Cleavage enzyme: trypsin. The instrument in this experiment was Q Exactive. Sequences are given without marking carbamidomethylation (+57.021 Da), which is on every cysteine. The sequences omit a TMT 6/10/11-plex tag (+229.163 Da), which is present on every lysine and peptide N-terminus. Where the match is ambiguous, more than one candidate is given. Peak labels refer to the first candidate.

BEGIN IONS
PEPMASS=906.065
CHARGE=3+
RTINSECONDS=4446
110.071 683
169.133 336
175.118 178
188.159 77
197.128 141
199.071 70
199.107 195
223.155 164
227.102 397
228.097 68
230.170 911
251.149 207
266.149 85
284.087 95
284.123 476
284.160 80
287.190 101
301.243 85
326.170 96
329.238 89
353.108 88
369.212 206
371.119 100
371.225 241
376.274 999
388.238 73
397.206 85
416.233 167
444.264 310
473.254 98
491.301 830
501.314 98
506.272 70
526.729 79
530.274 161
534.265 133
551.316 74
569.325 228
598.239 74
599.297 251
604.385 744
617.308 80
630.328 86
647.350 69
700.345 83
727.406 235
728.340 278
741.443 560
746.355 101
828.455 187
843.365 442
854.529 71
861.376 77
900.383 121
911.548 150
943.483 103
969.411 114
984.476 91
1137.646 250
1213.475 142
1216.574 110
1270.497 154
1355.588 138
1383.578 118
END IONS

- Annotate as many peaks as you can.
  376.274	y1
230.170	cleaved tag
491.301	y2
604.385	y3
110.071	immonium H
741.443	y4
284.123	internal PEG
843.365	b7-H3PO4
227.102	internal PE
728.340	b6-H3PO4
599.297	b5-H3PO4
1137.646	y8
371.225	y4(2+)
569.325	y8(2+)
251.149	internal IH
199.107	internal PE-CO
416.233	b2
223.155	internal IH-CO
530.274	b4
911.548	y6
534.265	internal PEGIH
900.383	prec-NH3(3+)
287.190	b1
473.254	b3
397.206	internal GLPE
388.238	a2
854.529	y5
647.350	internal PEGIHL

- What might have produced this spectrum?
  GEGGS[Phospho]EDGS[Phospho]EDGLPEGIHLDK (99%)